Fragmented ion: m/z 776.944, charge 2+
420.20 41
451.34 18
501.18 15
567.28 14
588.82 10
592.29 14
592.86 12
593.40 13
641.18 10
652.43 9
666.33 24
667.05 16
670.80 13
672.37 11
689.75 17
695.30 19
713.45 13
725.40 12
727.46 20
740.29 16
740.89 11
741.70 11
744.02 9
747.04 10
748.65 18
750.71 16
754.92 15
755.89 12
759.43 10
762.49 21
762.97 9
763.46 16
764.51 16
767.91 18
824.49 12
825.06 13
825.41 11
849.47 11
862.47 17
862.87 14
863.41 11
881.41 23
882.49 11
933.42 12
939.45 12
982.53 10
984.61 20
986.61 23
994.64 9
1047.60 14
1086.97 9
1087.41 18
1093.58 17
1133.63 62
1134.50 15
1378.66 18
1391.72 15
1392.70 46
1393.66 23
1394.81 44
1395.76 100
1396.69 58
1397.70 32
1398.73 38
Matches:
1. [+304.2071]-DFGAWLVTIAR	very high
Molecular formula: C67[13C]7H114N16[15N]2O18
Intensity explained: 23%
Bonds covered: 7 of 10
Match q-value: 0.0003
Neutral mass: 1551.873 Da
Annotated peaks: b1 at 420.20; b2 at 567.28; y6 at 672.37; b4 at 695.30; parent-H2O++ at 767.91; b5 at 881.41; b5 M+1 at 882.49; y9 at 986.61; b6 at 994.64; b7 at 1093.58; y10 at 1133.63; y10 M+1 at 1134.50; b10 at 1378.66

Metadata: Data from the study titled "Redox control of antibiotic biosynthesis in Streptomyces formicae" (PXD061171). The biological source of the sample is Streptomyces formicae. Recorded for this sample: material: whole-cell biomass; medium: SFM agar; time: 5 days growth. The peptides result from digestion with trypsin. Data were collected with CID fragmentation on Orbitrap Eclipse. Fragment masses are of low resolution, good to about 0.5 m/z.